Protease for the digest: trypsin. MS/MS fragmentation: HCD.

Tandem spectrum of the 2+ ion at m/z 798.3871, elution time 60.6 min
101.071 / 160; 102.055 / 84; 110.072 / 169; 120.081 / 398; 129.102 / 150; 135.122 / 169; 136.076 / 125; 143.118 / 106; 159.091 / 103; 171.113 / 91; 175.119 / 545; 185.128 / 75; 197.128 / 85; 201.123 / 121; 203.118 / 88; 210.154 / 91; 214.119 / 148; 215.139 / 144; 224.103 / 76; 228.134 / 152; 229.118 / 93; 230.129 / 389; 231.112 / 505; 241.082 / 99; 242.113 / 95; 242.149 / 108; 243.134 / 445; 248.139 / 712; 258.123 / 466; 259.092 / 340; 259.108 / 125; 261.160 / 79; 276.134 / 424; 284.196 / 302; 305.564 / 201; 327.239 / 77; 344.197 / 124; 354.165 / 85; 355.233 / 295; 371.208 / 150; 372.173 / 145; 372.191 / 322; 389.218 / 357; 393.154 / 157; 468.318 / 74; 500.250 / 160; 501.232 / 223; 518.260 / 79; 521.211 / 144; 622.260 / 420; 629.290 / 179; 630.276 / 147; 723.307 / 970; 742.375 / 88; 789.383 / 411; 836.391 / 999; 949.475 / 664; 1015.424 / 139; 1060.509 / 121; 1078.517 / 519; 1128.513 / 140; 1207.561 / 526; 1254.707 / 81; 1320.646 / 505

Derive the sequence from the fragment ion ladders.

Converting the precursor at m/z 798.3871 (2+) to neutral mass gives 1594.760 Da.

y ladder as read from the C-terminus, with water plus a proton (19.018) as the base:
y1 175.119: +156.101 = R
y ion 393.154: +218.035 = residues left unassigned
y ion 521.211: +128.057 = Q
y ion 622.260: +101.049 = T
y ion 723.307: +101.047 = T
y ion 836.391: +113.084 = L/I
y ion 949.475: +113.084 = L/I
y ion 1078.517: +129.042 = E
y ion 1207.561: +129.044 = E
y ion 1320.646: +113.085 = L/I
Step from the last y ion to MH+: 275.12 = possibly F + Q, or K + M(+15.99) (order not shown)

For the b series, read from the N-terminus and start from a proton (1.007):
b2 276.134: +275.127 = possibly F + Q, or K + M(+15.99) (order not shown)
b3 389.218: +113.084 = L/I
b4 518.260: +129.042 = E

The steps fix [gap 275.127]LEELLTTQ[gap 218.035]R, where a mass stands for residues that they leave open. L stands for leucine or isoleucine, which have the same mass.

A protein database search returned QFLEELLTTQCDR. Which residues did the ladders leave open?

- QF: calculated 275.127, observed 275.127
- CD: calculated 218.036, observed 218.035
Total: 1594.766 Da calculated, 1594.760 Da from the precursor.

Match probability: 99%
Ion assignments: y1 +R (175.12) | y3 +CD (393.15) | y4 +Q (521.21) | y5 +T (622.26) | y6 +T (723.31) | y7 +L (836.39) | y8 +L (949.48) | y9 +E (1078.52) | y10 +E (1207.56) | y11 +L (1320.65) | b2 +QF (276.13) | b3 +L (389.22) | b4 +E (518.26) | y9-H2O (1060.51) | b2-H2O (258.12) | b2-NH3 (259.11) | b3-H2O (371.21) | b3-NH3 (372.19) | b4-H2O (500.25) | b4-NH3 (501.23) | b5-H2O (629.29) | b5-NH3 (630.28) | b6-H2O (742.38) | a1 (101.07) | a2 (248.14) | p-H2O²⁺ (789.38) | internal LT-H2O (197.13) | internal LT (215.14) | internal EE-H2O (241.08) | internal LE (243.13) | internal EE (259.09) | internal FL (261.16) | internal LEE-H2O (354.17) | internal LEE (372.17) | imm. E (102.06) | imm. F (120.08)